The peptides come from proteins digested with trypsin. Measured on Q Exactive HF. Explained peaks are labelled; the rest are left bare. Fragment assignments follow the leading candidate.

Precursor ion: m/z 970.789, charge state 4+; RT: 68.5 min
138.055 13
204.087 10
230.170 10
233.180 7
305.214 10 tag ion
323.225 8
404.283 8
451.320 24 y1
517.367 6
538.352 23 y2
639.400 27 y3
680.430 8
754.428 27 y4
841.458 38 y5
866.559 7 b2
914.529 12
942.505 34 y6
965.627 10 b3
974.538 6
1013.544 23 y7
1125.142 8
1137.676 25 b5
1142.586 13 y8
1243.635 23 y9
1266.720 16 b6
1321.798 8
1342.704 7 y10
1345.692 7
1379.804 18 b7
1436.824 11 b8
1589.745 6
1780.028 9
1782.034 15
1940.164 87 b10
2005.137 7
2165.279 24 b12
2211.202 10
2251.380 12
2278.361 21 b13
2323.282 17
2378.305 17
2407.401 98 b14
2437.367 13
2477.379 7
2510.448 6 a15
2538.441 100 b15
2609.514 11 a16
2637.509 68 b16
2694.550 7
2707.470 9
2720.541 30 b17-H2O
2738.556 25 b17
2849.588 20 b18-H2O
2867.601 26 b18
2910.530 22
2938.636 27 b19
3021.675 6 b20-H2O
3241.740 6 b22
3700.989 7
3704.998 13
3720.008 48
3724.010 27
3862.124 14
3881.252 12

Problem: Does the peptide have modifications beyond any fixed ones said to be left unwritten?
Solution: Yes. To report: a TMTpro tag on the N-terminus, a TMTpro tag on K1, a TMTpro tag on K10 and a TMTpro tag on K25.

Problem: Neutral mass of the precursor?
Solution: It comes to 3879.127 Da, via (m/z − 1.00728) × 4.

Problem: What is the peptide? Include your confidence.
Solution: (+304.21)-K(+304.21)EVGDELGAK(+304.21)PQLEMVTEATSDTSK(+304.21)
Probability: 99%
Lower-ranked matches: none

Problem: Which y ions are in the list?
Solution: y1, y2, y3, y4, y5, y6, y7, y8, y9 and y10.

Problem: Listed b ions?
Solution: b2, b3, b5, b6, b7, b8, b10, b12, b13, b14, b15, b16, b17, b18, b19 and b22.

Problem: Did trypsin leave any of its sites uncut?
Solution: Cleavage was missed after K1, for a total of 1.